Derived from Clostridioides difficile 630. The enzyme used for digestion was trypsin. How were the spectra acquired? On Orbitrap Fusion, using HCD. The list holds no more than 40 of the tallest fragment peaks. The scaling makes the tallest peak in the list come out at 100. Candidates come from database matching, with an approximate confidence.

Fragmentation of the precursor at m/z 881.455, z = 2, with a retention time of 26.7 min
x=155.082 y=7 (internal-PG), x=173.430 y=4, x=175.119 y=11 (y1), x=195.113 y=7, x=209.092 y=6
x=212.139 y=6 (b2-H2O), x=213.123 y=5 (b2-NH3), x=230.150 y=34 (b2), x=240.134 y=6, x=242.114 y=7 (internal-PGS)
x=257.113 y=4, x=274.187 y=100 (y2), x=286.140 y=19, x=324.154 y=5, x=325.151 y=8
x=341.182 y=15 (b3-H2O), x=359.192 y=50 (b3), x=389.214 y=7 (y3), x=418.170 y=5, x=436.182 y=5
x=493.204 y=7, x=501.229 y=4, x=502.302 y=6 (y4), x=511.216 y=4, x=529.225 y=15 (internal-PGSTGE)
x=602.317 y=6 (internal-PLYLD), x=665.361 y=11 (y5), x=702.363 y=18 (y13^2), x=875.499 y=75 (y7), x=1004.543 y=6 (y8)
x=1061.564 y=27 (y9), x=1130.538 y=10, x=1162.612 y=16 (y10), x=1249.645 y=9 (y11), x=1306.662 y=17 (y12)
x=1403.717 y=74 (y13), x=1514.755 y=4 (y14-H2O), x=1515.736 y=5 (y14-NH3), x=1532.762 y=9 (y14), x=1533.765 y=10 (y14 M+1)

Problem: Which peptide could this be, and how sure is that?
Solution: TKEPGSTGEPLYLDVR
Probability: 0.99
Could also be: none close

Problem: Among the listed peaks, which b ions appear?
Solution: b2 and b3.